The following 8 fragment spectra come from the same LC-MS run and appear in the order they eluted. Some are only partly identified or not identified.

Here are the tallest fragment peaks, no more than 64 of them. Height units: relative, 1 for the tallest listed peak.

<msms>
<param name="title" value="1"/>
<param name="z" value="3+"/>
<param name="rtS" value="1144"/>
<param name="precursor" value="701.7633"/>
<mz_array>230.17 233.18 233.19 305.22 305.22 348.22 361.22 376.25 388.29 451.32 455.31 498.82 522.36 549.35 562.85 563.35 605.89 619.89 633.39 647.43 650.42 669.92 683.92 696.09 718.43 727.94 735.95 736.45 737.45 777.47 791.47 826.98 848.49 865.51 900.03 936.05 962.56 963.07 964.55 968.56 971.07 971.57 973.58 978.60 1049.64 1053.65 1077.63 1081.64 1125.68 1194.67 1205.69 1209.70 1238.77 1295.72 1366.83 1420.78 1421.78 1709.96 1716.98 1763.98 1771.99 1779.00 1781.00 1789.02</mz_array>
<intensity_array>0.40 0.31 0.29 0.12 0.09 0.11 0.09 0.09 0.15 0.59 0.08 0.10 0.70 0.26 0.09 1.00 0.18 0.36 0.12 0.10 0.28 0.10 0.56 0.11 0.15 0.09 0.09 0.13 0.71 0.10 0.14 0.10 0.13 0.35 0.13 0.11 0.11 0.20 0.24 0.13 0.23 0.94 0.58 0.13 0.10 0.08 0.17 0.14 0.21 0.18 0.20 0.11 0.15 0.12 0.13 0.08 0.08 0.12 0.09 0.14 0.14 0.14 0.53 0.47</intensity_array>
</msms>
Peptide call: (tmtpro)-AK(tmtpro)TSEIQSQAK(tmtpro) [near certain, 99%]
Mods: a TMTpro tag on the N-terminus, a TMTpro tag on K2 and a TMTpro tag on K11
Elemental formula: C73[13C]21H162N18[15N]6O28
Theoretical neutral mass: 2102.2517 Da
Backbone bonds with an ion: 10 of 10
Source protein: Apolipoprotein A-II (Apoa2, P09813)
Organism: Mus musculus
Ion assignments:
305.22  tag ion
376.25  b1+
451.32  y1+
455.31  b3++
498.82  b4++
522.36  y2+
563.35  b5++
619.89  b6++
633.39  y3-NH3+
650.42  y3+
683.92  b7++
696.09  prec-NH3+++
718.43  b8-H2O++
737.45  y4+
791.47  b9++
826.98  b10++
848.49  y5-NH3+
865.51  y5+
978.60  y6+
1125.68  b5+
1194.67  y8+
1238.77  b6+
1295.72  y9+
1366.83  b7+

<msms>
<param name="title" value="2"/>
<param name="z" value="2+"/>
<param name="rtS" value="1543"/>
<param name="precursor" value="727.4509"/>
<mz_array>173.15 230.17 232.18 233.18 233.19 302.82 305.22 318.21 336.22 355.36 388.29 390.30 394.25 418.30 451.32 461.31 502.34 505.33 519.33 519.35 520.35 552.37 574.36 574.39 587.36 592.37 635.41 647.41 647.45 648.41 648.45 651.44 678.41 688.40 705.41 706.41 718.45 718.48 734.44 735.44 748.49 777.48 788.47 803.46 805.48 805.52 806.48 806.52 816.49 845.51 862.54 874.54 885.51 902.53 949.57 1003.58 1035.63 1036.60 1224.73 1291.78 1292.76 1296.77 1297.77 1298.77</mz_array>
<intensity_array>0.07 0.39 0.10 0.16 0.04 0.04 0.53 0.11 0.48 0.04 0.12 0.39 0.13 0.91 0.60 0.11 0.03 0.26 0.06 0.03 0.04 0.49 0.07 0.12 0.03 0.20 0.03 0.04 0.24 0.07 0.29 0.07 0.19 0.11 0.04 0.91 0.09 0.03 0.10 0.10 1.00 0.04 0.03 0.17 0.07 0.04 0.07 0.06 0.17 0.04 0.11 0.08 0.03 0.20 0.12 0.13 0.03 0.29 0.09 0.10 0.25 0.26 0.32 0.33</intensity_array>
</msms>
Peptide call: (tmtpro)-ISSNPVTK(tmtpro) [near certain, 99%]
Mods: a TMTpro tag on the N-terminus and a TMTpro tag on K8
Elemental formula: C52[13C]14H114N12[15N]4O19
Theoretical neutral mass: 1452.8797 Da
Backbone bonds with an ion: 7 of 7
Ion assignments:
305.22  tag ion
390.30  a1+
418.30  b1+
451.32  y1+
505.33  b2+
552.37  y2+
574.36  b3-H2O+
592.37  b3+
651.44  y3+
678.41  a4+
688.40  b4-H2O+
706.41  b4+
718.45  prec-H2O++
748.49  y4+
803.46  b5+
845.51  y5-NH3+
862.54  y5+
874.54  a6+
885.51  b6-NH3+
902.53  b6+
949.57  y6+
1003.58  b7+
1036.60  y7+
Further peaks fit a co-eluting peptide: (tmtpro)-ITQSAPVK(tmtpro)/2 at m/z 726.46, with b2+ 519.35, y3+ 647.45, y4+ 718.48, b4+ 734.44, b5+ 805.48, y5+ 805.52

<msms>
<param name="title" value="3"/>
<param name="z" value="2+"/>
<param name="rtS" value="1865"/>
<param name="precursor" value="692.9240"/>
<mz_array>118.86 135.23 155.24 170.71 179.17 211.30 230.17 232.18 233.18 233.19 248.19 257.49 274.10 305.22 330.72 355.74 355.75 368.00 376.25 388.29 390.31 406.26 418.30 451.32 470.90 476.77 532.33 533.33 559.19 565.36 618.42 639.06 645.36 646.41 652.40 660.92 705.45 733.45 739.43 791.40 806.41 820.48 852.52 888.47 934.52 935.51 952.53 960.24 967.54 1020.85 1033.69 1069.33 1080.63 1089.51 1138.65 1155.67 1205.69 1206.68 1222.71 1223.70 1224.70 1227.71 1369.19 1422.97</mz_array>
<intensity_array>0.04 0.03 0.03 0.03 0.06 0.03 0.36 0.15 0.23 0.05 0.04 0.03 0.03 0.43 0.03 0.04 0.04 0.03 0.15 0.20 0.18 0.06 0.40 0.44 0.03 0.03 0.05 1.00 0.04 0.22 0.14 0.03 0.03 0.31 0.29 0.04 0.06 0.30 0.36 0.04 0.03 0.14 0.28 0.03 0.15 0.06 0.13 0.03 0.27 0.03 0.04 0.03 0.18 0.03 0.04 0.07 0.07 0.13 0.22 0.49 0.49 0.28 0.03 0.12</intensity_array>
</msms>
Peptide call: (tmtpro)-LDLSSNK(tmtpro) [very likely, 85%]
Mods: a TMTpro tag on the N-terminus and a TMTpro tag on K7
Elemental formula: C48[13C]14H107N11[15N]4O19
Theoretical neutral mass: 1383.8219 Da
Backbone bonds with an ion: 6 of 6
Ion assignments:
305.22  tag ion
390.31  a1+
418.30  b1+
451.32  y1+
533.33  b2+
565.36  y2+
618.42  a3+
646.41  b3+
652.40  y3+
705.45  a4+
733.45  b4+
739.43  y4+
820.48  b5+
852.52  y5+
934.52  b6+
967.54  y6+

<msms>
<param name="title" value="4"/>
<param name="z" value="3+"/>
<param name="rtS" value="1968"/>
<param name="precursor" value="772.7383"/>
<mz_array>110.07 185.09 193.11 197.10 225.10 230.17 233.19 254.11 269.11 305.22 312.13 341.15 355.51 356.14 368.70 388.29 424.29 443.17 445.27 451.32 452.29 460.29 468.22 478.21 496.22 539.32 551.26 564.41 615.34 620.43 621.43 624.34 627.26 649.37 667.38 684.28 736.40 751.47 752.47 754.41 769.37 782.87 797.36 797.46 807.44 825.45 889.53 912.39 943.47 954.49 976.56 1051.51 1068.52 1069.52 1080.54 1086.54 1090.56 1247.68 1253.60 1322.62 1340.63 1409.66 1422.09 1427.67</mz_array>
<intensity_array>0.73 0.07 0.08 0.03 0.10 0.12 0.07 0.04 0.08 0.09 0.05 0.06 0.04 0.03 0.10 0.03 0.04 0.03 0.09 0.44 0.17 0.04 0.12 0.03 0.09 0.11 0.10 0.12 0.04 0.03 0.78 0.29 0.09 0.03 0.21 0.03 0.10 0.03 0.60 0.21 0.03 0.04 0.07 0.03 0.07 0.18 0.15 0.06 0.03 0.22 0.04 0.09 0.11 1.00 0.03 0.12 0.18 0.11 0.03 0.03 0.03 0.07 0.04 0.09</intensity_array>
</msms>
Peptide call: (tmtpro)-FSQSAEDPSSSHMGIK(tmtpro) [near certain, 99%]
Mods: a TMTpro tag on the N-terminus and a TMTpro tag on K16
Elemental formula: C87[13C]14H160N22[15N]4O33S
Theoretical neutral mass: 2315.1713 Da
Backbone bonds with an ion: 14 of 15
Source protein: Seminal vesicle secretory protein 5 (Svs5, P30933)
Organism: Mus musculus
Ion assignments:
110.07  imm H
185.09  internal-PS
197.10  internal-SH-CO
225.10  internal-SH
269.11  internal-HM
305.22  tag ion
312.13  internal-SSH
356.14  internal-SHM
424.29  a1+
443.17  internal-SSHM
445.27  y5++
451.32  y1+
452.29  b1+
496.22  internal-PSSSH
539.32  b2+
564.41  y2+
615.34  y9-H2O++
621.43  y3+
624.34  y9++
627.26  internal-PSSSHM
649.37  b3-H2O+
667.38  b3+
736.40  b4-H2O+
752.47  y4+
754.41  b4+
782.87  b12++
797.46  a5+
807.44  b5-H2O+
825.45  b5+
889.53  y5+
954.49  b6+
976.56  y6+
1051.51  b7-H2O+
1069.52  b7+
1247.68  y9+
1253.60  b9+
1322.62  b10-H2O+
1340.63  b10+
1409.66  b11-H2O+
1427.67  b11+

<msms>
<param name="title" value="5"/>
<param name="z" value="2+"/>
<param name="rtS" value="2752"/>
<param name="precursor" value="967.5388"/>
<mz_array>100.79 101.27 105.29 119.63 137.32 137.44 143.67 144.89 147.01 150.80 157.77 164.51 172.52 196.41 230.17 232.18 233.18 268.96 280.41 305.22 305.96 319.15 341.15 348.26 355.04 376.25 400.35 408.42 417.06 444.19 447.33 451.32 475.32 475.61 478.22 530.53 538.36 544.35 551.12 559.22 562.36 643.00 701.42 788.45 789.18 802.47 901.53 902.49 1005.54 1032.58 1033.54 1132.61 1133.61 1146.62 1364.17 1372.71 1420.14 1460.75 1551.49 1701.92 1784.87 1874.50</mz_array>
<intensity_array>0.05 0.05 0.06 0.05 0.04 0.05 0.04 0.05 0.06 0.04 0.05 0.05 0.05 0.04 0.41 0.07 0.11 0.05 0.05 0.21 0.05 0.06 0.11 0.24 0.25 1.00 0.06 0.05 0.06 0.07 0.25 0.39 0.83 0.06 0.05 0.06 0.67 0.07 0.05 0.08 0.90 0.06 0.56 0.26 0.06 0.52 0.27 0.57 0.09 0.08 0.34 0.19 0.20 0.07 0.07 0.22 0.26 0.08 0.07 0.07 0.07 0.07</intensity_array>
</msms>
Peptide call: (tmtpro)-AVSPENMVTYSK(tmtpro) [near certain, 99%]
Mods: a TMTpro tag on the N-terminus and a TMTpro tag on K12
Elemental formula: C73[13C]14H142N16[15N]4O26S
Theoretical neutral mass: 1933.0476 Da
Backbone bonds with an ion: 10 of 11
Source protein: OX-2 membrane glycoprotein (Cd200, O54901)
Organism: Mus musculus
Ion assignments:
305.22  tag ion
341.15  internal-PEN
348.26  a1+
376.25  b1+
447.33  a2+
451.32  y1+
475.32  b2+
538.36  y2+
544.35  b3-H2O+
562.36  b3+
701.42  y3+
788.45  b5+
802.47  y4+
901.53  y5+
902.49  b6+
1005.54  a7+
1032.58  y6+
1033.54  b7+
1132.61  b8+
1133.61  b8+ M+1
1146.62  y7+
1372.71  y9+

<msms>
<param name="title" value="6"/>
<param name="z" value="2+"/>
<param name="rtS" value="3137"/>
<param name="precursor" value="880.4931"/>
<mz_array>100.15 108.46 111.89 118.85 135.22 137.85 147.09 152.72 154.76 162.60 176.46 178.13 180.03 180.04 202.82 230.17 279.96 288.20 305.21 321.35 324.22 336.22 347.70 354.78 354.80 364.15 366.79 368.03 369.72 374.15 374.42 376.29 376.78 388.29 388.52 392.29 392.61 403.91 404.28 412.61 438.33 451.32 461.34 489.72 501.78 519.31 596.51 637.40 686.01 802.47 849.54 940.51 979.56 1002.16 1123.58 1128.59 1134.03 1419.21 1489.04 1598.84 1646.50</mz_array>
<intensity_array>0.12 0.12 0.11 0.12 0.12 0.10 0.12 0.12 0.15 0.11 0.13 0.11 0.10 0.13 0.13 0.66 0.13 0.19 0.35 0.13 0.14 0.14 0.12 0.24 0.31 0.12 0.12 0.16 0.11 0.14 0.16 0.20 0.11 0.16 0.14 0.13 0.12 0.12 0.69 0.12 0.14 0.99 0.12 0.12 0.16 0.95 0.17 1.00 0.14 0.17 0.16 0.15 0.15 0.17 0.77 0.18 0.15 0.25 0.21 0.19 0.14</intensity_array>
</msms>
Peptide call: (tmtpro)-VDLSTSTDWK(tmtpro) [likely, 80%]
Ion assignments:
305.21  tag ion
376.29  a1+
404.28  b1+
451.32  y1+
519.31  b2+
637.40  y2+
802.47  b5-H2O+
940.51  y5+
1123.58  b8+
1128.59  y7+

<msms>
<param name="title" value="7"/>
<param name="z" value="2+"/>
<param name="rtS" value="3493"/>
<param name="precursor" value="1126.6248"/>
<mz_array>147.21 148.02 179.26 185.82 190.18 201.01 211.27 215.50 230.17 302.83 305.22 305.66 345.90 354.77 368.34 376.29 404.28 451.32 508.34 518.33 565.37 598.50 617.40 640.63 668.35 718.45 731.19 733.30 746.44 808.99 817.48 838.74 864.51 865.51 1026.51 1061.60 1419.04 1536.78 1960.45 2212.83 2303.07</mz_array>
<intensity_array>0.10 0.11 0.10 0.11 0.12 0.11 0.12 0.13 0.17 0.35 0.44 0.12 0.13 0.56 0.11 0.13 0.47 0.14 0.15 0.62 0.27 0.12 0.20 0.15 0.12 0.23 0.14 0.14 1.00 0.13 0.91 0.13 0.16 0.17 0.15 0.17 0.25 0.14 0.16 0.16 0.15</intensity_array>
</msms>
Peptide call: (tmtpro)-VNVEAPNVNM(ox)EGLGGK(tmtpro) [near certain, 99%]
Mods: a TMTpro tag on the N-terminus, oxidation on M10 and a TMTpro tag on K16
Elemental formula: C84[13C]14H164N22[15N]4O31S
Theoretical neutral mass: 2251.2128 Da
Backbone bonds with an ion: 9 of 15
Source protein: AHNAK nucleoprotein (Ahnak, E9Q616)
Organism: Mus musculus
Ion assignments:
305.22  tag ion
376.29  a1+
404.28  b1+
451.32  y1+
508.34  y2+
518.33  b2+
565.37  y3+
617.40  b3+
718.45  y5-NH3+
746.44  b4+
817.48  b5+
864.51  y6+
1061.60  y8-CH4SO+

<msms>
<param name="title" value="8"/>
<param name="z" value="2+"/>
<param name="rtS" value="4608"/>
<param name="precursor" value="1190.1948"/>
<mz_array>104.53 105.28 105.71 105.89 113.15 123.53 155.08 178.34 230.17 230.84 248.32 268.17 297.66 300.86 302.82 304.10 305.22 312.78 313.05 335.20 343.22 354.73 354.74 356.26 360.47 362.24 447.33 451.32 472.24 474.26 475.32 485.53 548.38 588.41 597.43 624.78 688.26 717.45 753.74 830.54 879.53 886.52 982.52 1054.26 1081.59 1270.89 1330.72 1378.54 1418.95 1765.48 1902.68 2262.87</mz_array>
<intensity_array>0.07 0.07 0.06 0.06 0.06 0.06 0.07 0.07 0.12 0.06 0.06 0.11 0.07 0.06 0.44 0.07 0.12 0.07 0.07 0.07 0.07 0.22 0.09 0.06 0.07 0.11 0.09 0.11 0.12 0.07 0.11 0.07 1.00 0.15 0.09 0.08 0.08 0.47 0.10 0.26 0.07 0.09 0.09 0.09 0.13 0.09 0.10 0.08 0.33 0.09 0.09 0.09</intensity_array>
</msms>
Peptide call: (tmtpro)-GILEINETSSVLEAAPK(tmtpro) [very likely, 85%]
Mods: a TMTpro tag on the N-terminus and a TMTpro tag on K17
Elemental formula: C93[13C]14H181N21[15N]4O34
Theoretical neutral mass: 2378.3554 Da
Backbone bonds with an ion: 7 of 16
Ion assignments:
305.22  tag ion
362.24  b1+
447.33  a2+
451.32  y1+
475.32  b2+
548.38  y2+
588.41  b3+
717.45  b4+
830.54  b5+
1330.72  b10-H2O+

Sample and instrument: Sample species: Mus musculus. The study examines how protein solubility (the insoluble proteome) changes in mouse white adipose tissue with aging. Soluble and insoluble tissue fractions were labeled with 18-plex TMT, pooled into one mix, and analyzed as a series of basic pH reverse phase fractions. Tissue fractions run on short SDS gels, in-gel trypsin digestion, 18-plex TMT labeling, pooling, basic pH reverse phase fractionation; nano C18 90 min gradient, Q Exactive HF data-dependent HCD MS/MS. Recorded for this sample: run type: fraction series; material: white adipose tissue; fraction: basic pH reverse phase fraction 34. Enzyme used for proteolysis: trypsin. Fragmentation: HCD; instrument: Q Exactive HF.